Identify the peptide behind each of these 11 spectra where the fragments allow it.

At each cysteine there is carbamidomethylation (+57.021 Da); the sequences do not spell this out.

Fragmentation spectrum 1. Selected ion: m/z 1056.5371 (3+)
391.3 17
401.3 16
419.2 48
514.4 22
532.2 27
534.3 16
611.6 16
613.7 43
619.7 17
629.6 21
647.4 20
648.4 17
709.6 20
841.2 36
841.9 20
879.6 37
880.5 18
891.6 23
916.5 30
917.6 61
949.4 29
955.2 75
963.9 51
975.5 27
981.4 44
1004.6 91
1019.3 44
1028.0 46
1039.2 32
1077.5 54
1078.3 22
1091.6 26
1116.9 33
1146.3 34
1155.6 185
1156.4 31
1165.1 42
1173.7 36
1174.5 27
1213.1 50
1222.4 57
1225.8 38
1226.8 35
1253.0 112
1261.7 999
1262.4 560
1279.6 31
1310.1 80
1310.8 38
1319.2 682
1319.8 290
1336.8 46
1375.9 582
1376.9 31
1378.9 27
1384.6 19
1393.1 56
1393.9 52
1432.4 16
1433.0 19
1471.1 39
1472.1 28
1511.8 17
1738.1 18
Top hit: GTFIIDPDGVVQASEINADGIGRDASTLAHK
Estimated confidence: 0.90
Mods: none | Formula: C136H219N39O48 | Theoretical neutral mass: 3166.5895 Da | Intensity explained: 10% | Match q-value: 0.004 | Protein match: Alkyl hydroperoxide reductase C (ahpC, P0A0B5)
Labelled peaks:
  419.2 b4
  514.4 b5-H2O
  532.2 b5
  647.4 b6
  916.5 b9
  1155.6 y23^2
  1253.0 y25-NH3^2
  1310.1 y26-NH3^2 or y26-H2O^2

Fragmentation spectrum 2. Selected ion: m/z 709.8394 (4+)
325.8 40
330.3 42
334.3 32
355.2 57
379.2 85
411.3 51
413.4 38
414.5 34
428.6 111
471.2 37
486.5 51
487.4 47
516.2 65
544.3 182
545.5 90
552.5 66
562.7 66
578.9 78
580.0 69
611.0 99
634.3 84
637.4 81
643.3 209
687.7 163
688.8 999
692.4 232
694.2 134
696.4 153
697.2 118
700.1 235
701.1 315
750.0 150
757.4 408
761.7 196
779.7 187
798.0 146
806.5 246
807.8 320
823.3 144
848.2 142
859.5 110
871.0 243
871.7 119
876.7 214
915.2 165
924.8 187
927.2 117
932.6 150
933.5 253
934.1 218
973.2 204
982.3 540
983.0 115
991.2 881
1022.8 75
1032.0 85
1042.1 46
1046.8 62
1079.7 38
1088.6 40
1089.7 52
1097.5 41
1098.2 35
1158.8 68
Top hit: HAGFMVNVDNGTATDYENLIHYVQK
Estimated confidence: 0.90
Mods: none | Formula: C125H186N34O40S | Theoretical neutral mass: 2835.3286 Da | Intensity explained: 27% | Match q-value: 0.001 | Protein match: UDP-N-acetylenolpyruvoylglucosamine reductase (murB, A6QF47)
Labelled peaks:
  379.2 b7^2
  413.4 b4
  486.5 b9^2
  516.2 a5
  544.3 b5
  643.3 b6
  694.2 y18^3
  757.4 b7
  848.2 y14^2
  876.7 y15^2
  933.5 y16^2
  991.2 y17^2
  1088.6 y19-H2O^2
  1097.5 y19^2

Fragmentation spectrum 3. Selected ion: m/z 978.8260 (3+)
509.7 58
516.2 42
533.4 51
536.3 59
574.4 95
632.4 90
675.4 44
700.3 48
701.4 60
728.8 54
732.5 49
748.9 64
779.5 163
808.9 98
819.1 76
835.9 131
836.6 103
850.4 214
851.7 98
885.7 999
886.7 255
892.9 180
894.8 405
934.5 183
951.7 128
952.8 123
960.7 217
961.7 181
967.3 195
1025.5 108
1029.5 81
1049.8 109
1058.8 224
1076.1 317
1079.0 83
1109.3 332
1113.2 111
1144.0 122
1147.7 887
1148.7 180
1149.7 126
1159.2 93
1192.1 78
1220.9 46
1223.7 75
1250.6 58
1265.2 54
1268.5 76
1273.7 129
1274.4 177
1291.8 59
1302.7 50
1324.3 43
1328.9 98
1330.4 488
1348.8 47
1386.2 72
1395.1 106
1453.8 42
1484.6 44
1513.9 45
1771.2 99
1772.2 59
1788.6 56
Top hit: QFITEVTTFLHQENVPVTAFGKGENQ
Estimated confidence: 0.90
Mods: none | Formula: C132H200N34O42 | Theoretical neutral mass: 2933.4559 Da | Intensity explained: 50% | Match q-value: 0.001 | Protein match: Uncharacterized protein (NWMN_0799, A0A0H3K6Z1)
Labelled peaks:
  574.4 y11^2
  632.4 y6
  701.4 b6-NH3
  779.5 y7
  850.4 y8
  885.7 b15-H2O^2
  894.8 b15^2
  951.7 y9
  1049.8 y19-H2O^2 or b9-H2O
  1058.8 y19^2
  1079.0 b19^2
  1109.3 y20^2
  1147.7 y11
  1148.7 y11 iso1
  1328.9 b24-H2O^2
  1330.4 y24^2
  1395.1 b25^2 or y25-H2O^2

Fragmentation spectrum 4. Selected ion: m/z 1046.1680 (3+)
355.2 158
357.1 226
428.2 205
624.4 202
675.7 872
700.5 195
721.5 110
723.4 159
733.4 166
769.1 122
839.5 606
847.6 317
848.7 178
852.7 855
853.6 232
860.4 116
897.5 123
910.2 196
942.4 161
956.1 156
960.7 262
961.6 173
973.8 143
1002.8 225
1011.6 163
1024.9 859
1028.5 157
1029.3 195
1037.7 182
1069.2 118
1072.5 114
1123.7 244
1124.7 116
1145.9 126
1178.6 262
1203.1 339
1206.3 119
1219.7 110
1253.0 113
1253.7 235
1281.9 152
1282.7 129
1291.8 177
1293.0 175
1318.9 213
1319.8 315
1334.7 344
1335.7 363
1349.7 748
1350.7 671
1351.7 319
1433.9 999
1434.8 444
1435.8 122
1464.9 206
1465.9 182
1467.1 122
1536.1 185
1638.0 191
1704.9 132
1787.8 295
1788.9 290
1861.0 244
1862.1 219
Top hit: ALEFNGTHMAFVDPAADPEYIFYAYKR
Estimated confidence: 0.99
Mods: none | Formula: C147H206N34O41S | Theoretical neutral mass: 3135.4800 Da | Intensity explained: 50% | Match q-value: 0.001 | Protein match: Probable quinol oxidase subunit 2 (qoxA, Q99V36)
Labelled peaks:
  675.7 y10^2
  700.5 y5
  733.4 b7
  847.6 y6
  848.7 y6 iso1
  852.7 y14^2
  910.2 y15^2
  960.7 y7
  961.6 y7 iso1
  1072.5 b10
  1123.7 y8
  1124.7 y8 iso1
  1145.9 b21^2
  1219.7 b11
  1253.0 y21^2 or y9
  1281.9 y22^2
  1291.8 b23-H2O^2
  1318.9 b12
  1349.7 y10
  1350.7 y10 iso1
  1433.9 b13
  1434.8 b13 iso1
  1464.9 y11
  1465.9 y11 iso1
  1787.8 b17
  1788.9 b17 iso1

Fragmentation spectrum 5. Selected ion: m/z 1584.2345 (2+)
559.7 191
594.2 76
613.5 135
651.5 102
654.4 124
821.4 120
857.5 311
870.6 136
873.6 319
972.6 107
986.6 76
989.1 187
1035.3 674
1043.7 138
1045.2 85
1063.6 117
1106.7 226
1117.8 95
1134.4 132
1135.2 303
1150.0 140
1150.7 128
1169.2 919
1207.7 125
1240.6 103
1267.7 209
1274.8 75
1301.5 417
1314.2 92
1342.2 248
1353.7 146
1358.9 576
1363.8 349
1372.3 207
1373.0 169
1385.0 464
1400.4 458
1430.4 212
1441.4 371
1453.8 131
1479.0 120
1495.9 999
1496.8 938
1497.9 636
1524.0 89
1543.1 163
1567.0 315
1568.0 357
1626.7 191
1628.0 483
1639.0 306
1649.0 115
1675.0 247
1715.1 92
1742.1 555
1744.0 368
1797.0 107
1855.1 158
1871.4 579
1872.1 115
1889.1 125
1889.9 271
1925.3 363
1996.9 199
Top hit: QTVTSLMEIMYEDMPQNLAEQYEIYK
Estimated confidence: 0.60
Labelled peaks:
  613.5 b6-NH3
  972.6 y7
  986.6 b9-NH3
  1043.7 y8
  1106.7 a10
  1134.4 b10
  1495.9 y12
  1496.8 y12 iso1
  1626.7 y13
  1742.1 y14

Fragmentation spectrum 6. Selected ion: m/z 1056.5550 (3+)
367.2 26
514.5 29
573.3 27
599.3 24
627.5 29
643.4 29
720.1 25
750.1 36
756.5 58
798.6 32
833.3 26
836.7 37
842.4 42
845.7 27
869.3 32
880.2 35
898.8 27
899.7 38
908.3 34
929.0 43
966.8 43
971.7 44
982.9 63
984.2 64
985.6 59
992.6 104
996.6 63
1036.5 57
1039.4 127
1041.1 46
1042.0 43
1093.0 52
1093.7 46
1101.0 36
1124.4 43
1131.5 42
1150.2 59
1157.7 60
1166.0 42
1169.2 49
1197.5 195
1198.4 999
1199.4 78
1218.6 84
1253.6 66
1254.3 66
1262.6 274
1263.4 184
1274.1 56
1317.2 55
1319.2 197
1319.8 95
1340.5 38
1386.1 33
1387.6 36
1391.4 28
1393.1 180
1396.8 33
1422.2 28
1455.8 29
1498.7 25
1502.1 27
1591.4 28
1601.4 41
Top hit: TVALFIEPISNPQM(ox)IAIDVKPYYQLCK
Estimated confidence: 0.55
Alternative assignments: TVALFIEP(ox)ISNPQMIAIDVKPYYQLCK [0.05]
Localization is not certain.
Labelled peaks, assuming the first:
  367.2 b4-H2O
  627.5 b6-H2O
  756.5 b7-H2O
  971.7 y7
  985.6 b18^2
  1197.5 y20^2
  1262.6 y21^2
  1319.2 y22^2

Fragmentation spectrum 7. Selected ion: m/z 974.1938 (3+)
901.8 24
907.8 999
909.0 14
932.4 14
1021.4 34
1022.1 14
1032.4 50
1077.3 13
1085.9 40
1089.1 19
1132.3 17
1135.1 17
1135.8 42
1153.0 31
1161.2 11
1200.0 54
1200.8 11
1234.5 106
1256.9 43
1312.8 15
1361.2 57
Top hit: SLPGVYQISLNLLESELKEAYDLGIR
Estimated confidence: 0.60
Labelled peaks:
  907.8 y24^3
  1032.4 y18^2
  1153.0 y20^2
  1234.5 y21^2

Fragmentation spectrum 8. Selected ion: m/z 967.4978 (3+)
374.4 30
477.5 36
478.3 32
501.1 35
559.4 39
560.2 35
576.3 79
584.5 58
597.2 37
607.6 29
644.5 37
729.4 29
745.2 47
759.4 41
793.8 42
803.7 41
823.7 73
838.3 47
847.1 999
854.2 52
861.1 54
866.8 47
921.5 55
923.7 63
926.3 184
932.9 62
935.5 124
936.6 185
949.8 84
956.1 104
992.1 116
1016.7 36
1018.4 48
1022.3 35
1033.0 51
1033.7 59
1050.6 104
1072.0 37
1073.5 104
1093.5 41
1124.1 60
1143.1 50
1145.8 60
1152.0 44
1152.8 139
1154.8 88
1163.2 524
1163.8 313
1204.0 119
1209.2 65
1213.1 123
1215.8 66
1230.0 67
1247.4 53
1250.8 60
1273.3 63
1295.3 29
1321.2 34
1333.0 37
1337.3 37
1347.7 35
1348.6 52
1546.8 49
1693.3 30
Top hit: ANYQVPYTITVNGTSQNILSNLTFNK
Estimated confidence: 0.90
Mods: none | Formula: C129H202N34O42 | Theoretical neutral mass: 2899.4716 Da | Intensity explained: 34% | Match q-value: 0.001 | Protein match: 65 kDa membrane protein (NWMN_1872, A6QIG2)
Labelled peaks:
  559.4 b5-NH3
  576.3 b5
  926.3 y17^2
  936.6 y8
  1050.6 b9
  1145.8 y10-H2O
  1163.2 y21^2
  1163.8 y10
  1204.0 y22-H2O^2 or y22-NH3^2
  1213.1 y22^2
  1247.4 b23^2
  1250.8 b11
  1347.7 b12-NH3

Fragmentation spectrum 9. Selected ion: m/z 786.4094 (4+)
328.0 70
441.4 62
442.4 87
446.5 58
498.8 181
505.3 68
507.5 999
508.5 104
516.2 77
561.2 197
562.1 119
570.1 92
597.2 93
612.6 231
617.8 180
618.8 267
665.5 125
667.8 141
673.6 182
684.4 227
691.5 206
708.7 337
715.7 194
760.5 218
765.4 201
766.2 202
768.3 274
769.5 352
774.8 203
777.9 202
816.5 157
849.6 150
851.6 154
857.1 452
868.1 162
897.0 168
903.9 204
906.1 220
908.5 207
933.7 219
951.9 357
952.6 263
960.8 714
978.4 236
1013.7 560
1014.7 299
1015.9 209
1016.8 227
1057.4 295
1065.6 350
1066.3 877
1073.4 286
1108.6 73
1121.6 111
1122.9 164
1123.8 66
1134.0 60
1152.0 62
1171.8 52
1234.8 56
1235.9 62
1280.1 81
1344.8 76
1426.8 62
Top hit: SLTGGCPMGPYIVTKDELPLPENVNIVTK
Estimated confidence: 0.90
Mods: only the fixed ones | Formula: C139H228N34O44S2 | Theoretical neutral mass: 3141.6090 Da | Intensity explained: 36% | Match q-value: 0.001 | Protein match: Uncharacterized protein SAV0968 (SAV0968, Q99VC2)
Labelled peaks:
  442.4 y4-H2O
  507.5 y9^2
  612.6 y11^2
  673.6 y6
  708.7 b14-H2O^2
  769.5 y7-H2O
  903.9 b17^2
  951.9 b18-H2O^2 or b18-NH3^2
  960.8 b18^2
  1013.7 y9
  1014.7 y9 iso1
  1065.6 b20^2
  1108.6 y10-H2O
  1121.6 b11
  1234.8 b12

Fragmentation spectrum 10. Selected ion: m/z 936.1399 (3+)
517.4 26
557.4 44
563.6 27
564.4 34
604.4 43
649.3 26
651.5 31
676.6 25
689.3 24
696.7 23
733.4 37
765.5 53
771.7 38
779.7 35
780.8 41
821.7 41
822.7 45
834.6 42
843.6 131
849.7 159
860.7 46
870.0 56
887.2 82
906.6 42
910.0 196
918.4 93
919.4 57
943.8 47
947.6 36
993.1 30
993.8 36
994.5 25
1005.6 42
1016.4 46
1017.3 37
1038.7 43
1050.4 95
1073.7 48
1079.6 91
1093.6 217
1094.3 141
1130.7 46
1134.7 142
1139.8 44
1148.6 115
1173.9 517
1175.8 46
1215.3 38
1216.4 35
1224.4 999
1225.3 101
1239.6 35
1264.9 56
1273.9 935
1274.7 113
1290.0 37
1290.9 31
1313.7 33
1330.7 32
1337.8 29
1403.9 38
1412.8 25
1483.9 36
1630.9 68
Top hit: FIVTCSNVIDESGHLPNNIVSSYIK
Estimated confidence: 0.99
Mods: only the fixed ones | Formula: C124H196N32O40S | Theoretical neutral mass: 2805.4007 Da | Intensity explained: 58% | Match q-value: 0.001 | Protein match: Uncharacterized protein (NWMN_0795, A0A0H3KBP9)
Labelled peaks:
  843.6 y23-H2O^3
  849.7 y23^3
  887.2 y16^2 or y24^3
  906.6 y8-NH3
  943.8 y17^2
  993.1 y18^2
  1016.4 b9-H2O
  1017.3 b9-H2O iso1
  1050.4 y19^2
  1093.6 y20^2
  1134.7 y10
  1173.9 y21^2
  1224.4 y22^2
  1273.9 y23^2

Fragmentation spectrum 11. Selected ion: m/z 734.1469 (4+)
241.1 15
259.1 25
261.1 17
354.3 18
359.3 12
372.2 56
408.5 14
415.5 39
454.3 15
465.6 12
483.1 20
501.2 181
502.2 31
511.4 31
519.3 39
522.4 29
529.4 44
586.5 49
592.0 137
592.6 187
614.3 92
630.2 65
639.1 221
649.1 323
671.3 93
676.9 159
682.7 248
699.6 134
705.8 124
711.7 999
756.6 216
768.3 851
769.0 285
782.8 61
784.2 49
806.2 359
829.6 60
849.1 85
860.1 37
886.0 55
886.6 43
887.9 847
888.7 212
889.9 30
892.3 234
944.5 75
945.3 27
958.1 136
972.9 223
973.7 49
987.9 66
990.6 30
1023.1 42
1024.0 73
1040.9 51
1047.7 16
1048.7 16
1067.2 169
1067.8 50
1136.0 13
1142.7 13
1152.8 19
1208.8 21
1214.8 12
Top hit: EMEEIGLSTGLPLVLHGGTGIPTKDIQK
Estimated confidence: 0.90
Mods: none | Formula: C129H217N33O42S | Theoretical neutral mass: 2932.5580 Da | Intensity explained: 60% | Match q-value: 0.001 | Protein match: Fructose-bisphosphate aldolase (fba, P67477)
Labelled peaks:
  261.1 b2
  372.2 b3-H2O
  415.5 y7^2
  501.2 b4-H2O
  502.2 b4-H2O iso1
  519.3 b4
  592.0 y17^3
  614.3 b5-H2O or y5-NH3
  649.1 y19^3
  671.3 b6-H2O
  682.7 y20^3
  711.7 y21^3
  768.3 y23^3
  806.2 y24^3
  829.6 y7
  849.1 y25^3
  887.9 y17^2
  972.9 y19^2
  990.6 b9
  1023.1 y20^2

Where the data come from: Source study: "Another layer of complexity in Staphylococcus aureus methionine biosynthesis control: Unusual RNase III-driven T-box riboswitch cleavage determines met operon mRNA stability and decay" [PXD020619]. The sample was taken from Staphylococcus aureus subsp. aureus str. Newman. The peptides come from proteins digested with trypsin. Fragment tolerance: 0.5 m/z.